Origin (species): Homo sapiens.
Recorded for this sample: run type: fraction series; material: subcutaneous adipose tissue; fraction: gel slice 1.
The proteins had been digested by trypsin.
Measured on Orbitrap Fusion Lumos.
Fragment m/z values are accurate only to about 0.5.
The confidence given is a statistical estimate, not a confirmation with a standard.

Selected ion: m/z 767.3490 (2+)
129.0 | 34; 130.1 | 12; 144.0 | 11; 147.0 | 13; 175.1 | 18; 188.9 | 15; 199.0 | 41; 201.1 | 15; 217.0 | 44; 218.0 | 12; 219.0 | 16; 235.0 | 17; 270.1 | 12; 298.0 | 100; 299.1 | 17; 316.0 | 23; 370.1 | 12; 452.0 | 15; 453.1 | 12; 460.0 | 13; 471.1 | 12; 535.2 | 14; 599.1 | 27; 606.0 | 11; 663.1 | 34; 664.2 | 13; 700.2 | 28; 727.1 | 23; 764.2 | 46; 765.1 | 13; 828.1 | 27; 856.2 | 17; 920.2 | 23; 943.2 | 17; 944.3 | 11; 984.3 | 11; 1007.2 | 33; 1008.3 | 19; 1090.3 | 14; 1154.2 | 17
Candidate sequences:
1. DTVFSGVTGAM[Oxidation]SM[Oxidation]AK	0.99
Elemental formula: C63H104N16O24S2
Calculated mass: 1532.6851 Da
Precursor mass error: -1.1 ppm
Share of listed intensity explained: 45%
Bond coverage: 9 of 14
Protein match: Perilipin-4 (PLIN4, Q96Q06)
Observed mass: 1532.683 Da
Stretches of unproven order: D1-T2, F4-S5, G6-V7, G9-A10, S12-M13
Interpreted peaks:
129.0 y1-H2O
147.0 y1
188.9 a2
199.0 b2-H2O
217.0 b2
218.0 y2
298.0 b3-H2O
316.0 b3
452.0 y4
599.1 y5
727.1 y7
828.1 y8
984.3 y10